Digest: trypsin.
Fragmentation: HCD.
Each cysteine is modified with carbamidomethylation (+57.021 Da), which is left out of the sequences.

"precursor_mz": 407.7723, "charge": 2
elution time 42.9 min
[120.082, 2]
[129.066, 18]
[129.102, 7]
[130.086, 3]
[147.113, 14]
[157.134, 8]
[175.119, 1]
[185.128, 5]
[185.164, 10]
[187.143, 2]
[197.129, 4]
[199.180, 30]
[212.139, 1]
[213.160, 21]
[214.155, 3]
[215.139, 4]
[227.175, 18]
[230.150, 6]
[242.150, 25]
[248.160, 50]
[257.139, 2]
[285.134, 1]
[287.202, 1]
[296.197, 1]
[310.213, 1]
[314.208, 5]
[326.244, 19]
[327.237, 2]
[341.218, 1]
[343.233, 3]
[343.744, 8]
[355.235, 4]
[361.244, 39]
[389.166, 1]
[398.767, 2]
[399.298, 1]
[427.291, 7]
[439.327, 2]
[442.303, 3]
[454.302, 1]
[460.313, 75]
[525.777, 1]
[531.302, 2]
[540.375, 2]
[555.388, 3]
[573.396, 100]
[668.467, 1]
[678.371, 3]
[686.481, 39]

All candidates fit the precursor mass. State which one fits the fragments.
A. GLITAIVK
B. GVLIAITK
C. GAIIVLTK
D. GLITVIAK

C
Ion matches (b and y): 1 for A, 4 for B, 12 for C and 1 for D.

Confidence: almost certain, 99%
Annotation: 129.066 is b2+; 129.102 is y1-H2O+; 130.086 is y1-NH3+; 147.113 is y1+; 157.134 is internal-AI-CO; 185.128 is internal-AI; 185.164 is internal-IV-CO; 187.143 is internal-LT-CO; 197.129 is internal-LT-H2O; 199.180 is internal-II-CO; 213.160 is internal-IV; 214.155 is a3+; 215.139 is internal-LT; 227.175 is internal-II; 230.150 is y2-H2O+; 242.150 is b3+; 248.160 is y2+; 287.202 is y5++; 296.197 is internal-VLT-H2O; 314.208 is internal-VLT; 326.244 is internal-IIV; 327.237 is a4+; 343.233 is y3-H2O+; 343.744 is y6++; 355.235 is b4+; 361.244 is y3+; 398.767 is p-H2O++; 427.291 is internal-IVLT; 439.327 is internal-IIVL; 442.303 is y4-H2O+; 454.302 is b5+; 460.313 is y4+; 555.388 is y5-H2O+; 573.396 is y5+; 668.467 is y6-H2O+; 686.481 is y6+